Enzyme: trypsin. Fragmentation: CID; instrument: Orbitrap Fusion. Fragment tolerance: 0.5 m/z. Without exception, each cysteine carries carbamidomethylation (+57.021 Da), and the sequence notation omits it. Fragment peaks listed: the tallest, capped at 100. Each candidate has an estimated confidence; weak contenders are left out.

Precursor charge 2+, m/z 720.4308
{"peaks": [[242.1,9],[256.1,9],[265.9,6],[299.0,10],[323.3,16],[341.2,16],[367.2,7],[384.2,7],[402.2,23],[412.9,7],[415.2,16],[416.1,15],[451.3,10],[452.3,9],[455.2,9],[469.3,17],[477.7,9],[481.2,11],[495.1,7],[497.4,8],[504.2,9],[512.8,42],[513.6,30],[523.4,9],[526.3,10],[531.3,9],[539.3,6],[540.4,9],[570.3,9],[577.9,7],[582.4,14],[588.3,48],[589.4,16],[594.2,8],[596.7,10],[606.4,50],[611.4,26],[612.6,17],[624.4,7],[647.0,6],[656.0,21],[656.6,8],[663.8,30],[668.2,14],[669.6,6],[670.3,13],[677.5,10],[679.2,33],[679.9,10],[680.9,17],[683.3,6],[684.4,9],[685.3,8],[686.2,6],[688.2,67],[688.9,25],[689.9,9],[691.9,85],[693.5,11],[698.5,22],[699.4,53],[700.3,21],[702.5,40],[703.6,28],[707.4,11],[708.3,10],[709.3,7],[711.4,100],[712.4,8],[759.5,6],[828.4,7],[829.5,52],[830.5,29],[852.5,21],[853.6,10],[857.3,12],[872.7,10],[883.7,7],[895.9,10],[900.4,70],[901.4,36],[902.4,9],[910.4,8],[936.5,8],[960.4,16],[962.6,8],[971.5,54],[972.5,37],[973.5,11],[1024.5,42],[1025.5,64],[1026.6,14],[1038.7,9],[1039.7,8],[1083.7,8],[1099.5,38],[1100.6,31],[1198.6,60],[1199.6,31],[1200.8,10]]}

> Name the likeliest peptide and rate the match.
{"LKVQAAIQGEQVR": 0.99}

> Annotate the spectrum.
242.1 = b2, 256.1 = y2-H2O, 323.3 = b3-H2O, 341.2 = b3, 384.2 = y3-H2O, 402.2 = y3, 415.2 = y7++, 451.3 = b4-H2O, 469.3 = b4, 523.4 = b5-NH3, 531.3 = y4, 540.4 = b5, 570.3 = y5-H2O, 588.3 = y5, 589.4 = y5 13C, 611.4 = b6, 663.8 = y12++, 707.4 = b7-NH3, 711.4 = prec-H2O++, 829.5 = y7, 830.5 = y7 13C, 852.5 = b8, 853.6 = b8 13C, 900.4 = y8, 901.4 = y8 13C, 971.5 = y9, 972.5 = y9 13C, 1038.7 = b10, 1099.5 = y10, 1100.6 = y10 13C, 1198.6 = y11, 1199.6 = y11 13C